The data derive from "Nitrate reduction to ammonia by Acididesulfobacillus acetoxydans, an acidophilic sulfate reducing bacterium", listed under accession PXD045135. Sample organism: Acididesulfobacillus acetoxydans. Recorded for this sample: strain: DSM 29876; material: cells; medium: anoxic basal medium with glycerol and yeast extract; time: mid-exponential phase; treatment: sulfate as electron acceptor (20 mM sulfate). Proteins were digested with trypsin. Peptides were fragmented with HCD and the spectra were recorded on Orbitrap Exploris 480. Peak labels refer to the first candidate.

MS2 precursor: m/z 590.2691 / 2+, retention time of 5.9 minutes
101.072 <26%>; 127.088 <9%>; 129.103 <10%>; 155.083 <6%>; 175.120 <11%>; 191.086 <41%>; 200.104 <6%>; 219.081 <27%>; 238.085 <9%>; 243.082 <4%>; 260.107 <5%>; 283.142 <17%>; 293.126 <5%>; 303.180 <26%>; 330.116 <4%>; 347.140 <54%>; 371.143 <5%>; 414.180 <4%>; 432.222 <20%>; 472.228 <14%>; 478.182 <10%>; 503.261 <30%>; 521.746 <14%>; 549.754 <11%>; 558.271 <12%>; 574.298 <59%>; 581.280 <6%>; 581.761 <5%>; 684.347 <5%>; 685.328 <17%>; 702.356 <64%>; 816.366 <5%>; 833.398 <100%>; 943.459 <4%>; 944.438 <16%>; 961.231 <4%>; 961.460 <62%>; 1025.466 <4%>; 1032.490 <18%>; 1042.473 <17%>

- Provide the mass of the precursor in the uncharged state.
  Neutral mass: 1178.524 Da; formula: (m/z − 1.00728) × 2.

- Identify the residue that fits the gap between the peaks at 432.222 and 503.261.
  A residue mass of 71.037, that of alanine (A), matches the observed gap of 71.039.

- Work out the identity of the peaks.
  m/z 175.120: y(1)
m/z 303.180: y(2)
m/z 432.222: y(3)
m/z 503.261: y(4)
m/z 574.298: y(5)
m/z 702.356: y(6)
m/z 833.398: y(7)
m/z 961.460: y(8)
m/z 1032.490: y(9)
m/z 219.081: b(2)
m/z 347.140: b(3)
m/z 478.182: b(4)
m/z 684.347: y(6)-H2O
m/z 685.328: y(6)-NH3
m/z 816.366: y(7)-NH3
m/z 944.438: y(8)-NH3
m/z 472.228: y(8)-H2O^2
m/z 155.083: b(2)-CH4SO
m/z 283.142: b(3)-CH4SO
m/z 330.116: b(3)-NH3
m/z 414.180: b(4)-CH4SO
m/z 191.086: a(2)
m/z 558.271: precursor-CH4SO^2
m/z 581.761: precursor-NH3^2
m/z 200.104: int. AQ
m/z 260.107: int. QM
m/z 101.072: Q immonium

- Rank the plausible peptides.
  M(ox)AQMQAAEQR - firm

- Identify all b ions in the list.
  b2, b3 and b4.

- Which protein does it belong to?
  Ketoisovalerate oxidoreductase subunit VorB (DEACI_0621, A0A8S0Y1U5), residues 228 to 237.

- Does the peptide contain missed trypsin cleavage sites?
  There are none.